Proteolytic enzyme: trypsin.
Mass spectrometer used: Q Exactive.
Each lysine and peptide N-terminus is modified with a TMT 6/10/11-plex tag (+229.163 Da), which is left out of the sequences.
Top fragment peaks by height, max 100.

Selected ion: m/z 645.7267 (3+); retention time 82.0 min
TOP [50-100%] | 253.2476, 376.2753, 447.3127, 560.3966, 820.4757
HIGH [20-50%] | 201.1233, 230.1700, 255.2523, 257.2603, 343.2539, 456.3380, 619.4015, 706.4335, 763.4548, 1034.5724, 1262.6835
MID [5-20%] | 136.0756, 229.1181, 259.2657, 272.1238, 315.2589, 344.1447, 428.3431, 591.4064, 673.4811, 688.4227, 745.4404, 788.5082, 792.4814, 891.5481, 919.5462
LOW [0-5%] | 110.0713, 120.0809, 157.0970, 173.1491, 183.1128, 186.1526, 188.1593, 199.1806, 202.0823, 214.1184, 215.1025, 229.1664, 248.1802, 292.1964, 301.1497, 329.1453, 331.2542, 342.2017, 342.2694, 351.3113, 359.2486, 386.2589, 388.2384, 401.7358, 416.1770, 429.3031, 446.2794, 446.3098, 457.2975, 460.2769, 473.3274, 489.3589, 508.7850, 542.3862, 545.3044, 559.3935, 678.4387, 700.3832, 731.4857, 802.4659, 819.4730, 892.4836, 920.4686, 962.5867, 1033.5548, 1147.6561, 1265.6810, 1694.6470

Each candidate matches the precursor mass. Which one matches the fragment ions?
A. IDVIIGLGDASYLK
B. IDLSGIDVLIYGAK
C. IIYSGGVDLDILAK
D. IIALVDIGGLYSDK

Choose C, IIYSGGVDLDILAK. The matched b and y ions number 3 for A, 3 for B, 15 for C and 3 for D.

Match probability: 99%
Peaks accounted for: {"376.2753": "y1", "447.3127": "y2", "560.3966": "y3", "673.4811": "y4", "788.5082": "y5", "343.2539": "b1", "456.3380": "b2", "619.4015": "b3", "706.4335": "b4", "763.4548": "b5", "820.4757": "b6", "919.5462": "b7", "1034.5724": "b8", "1147.6561": "b9", "1262.6835": "b10", "359.2486": "y1-NH3", "429.3031": "y2-H2O", "542.3862": "y3-H2O", "688.4227": "b4-H2O", "745.4404": "b5-H2O", "802.4659": "b6-H2O", "315.2589": "a1", "428.3431": "a2", "591.4064": "a3", "678.4387": "a4", "792.4814": "a6", "891.5481": "a7", "157.0970": "internal GV", "201.1233": "internal DL-CO", "202.0823": "internal SGG", "214.1184": "internal GGV", "215.1025": "internal VD", "229.1181": "internal DL", "272.1238": "internal GVD", "301.1497": "internal SGGV", "329.1453": "internal GGVD", "342.2017": "internal LDI", "344.1447": "internal DLD", "136.0756": "imm(Y)", "230.1700": "tag ion"}